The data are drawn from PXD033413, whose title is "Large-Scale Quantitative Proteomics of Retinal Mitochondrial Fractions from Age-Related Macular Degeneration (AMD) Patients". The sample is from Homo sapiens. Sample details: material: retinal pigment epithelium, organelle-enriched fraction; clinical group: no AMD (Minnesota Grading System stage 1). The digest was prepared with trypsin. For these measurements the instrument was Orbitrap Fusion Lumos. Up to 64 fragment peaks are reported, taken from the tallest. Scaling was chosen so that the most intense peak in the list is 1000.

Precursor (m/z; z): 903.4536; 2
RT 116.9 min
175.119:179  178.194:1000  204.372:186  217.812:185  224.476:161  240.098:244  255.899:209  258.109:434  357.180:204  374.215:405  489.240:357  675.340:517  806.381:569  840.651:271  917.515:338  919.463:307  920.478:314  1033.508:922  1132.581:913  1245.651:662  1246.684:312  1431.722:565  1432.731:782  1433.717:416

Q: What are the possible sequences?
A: SSTVGEIVNLMSVDAQR
Confidence: 99%
Not ruled out: none

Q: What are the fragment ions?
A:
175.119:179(y1)  178.194:1000(?)  204.372:186(?)  217.812:185(?)  224.476:161(?)  240.098:244(?)  255.899:209(?)  258.109:434(b3-H2O)  357.180:204(b4-H2O)  374.215:405(y3)  489.240:357(y4)  675.340:517(y6)  806.381:569(y7)  840.651:271(?)  917.515:338(?)  919.463:307(y8)  920.478:314(?)  1033.508:922(y9)  1132.581:913(y10)  1245.651:662(y11)  1246.684:312(?)  1431.722:565(y13)  1432.731:782(y13 M+1)  1433.717:416(?)